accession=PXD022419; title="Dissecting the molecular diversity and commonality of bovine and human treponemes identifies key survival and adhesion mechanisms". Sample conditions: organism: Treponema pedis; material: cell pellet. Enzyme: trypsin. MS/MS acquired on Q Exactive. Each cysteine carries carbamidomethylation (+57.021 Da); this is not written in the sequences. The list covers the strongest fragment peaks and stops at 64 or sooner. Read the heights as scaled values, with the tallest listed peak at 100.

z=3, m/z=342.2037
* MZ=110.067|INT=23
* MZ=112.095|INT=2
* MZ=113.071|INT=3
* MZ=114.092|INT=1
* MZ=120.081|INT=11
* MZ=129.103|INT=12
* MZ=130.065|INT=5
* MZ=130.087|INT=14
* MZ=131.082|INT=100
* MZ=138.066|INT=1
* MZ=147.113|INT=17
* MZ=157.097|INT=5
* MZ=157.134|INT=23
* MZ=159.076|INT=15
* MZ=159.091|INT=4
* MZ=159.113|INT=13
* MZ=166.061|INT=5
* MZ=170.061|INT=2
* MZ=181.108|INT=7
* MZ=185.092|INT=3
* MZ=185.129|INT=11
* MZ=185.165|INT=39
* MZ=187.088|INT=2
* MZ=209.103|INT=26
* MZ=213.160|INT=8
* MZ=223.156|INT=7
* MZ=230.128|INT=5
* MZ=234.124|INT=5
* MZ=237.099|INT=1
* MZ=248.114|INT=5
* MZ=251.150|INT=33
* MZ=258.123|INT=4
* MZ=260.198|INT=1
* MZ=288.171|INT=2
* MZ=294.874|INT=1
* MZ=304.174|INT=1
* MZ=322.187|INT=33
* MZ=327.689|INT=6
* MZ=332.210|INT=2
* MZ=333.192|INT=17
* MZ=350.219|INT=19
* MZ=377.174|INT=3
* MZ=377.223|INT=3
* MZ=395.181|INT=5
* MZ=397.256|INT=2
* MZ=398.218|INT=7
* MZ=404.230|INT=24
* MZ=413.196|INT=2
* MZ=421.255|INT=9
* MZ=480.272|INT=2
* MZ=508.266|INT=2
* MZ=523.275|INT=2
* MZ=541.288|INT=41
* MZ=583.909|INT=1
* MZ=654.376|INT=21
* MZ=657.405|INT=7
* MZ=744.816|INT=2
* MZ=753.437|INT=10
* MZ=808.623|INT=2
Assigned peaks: y1+ +K 147.11 | y2+ +W 333.19 | y3+ +A 404.23 | y4+ +H 541.29 | y5+ +L 654.38 | y5++ 327.69 | y6+ +V 753.44 | y6++ 377.22 | b2+ +SA 159.08 | y1-H2O+ 129.10 | y1-NH3+ 130.09 | y4-H2O+ 523.28 | a2+ 131.08 | internal-AL-CO 157.13 | internal-HA-CO 181.11 | internal-AL 185.13 | internal-LV-CO 185.17 | internal-HA 209.10 | internal-LV 213.16 | internal-LH-CO 223.16 | internal-AW-CO 230.13 | internal-LH 251.15 | internal-AW 258.12 | internal-LHA 322.19 | internal-VLH 350.22 | internal-HAW 395.18 | internal-VLHA 421.26 | internal-LHAW 508.27 | imm. W 159.09
Putative peptide: SALVLHAWK
Estimated confidence: 0.99
Modified residues: none; Elemental formula: C49H77N13O11; Theoretical neutral mass: 1023.5866 Da; Error: +2.6 ppm; Bond coverage: 7 of 8; Residues the ladder does not order: S1-A2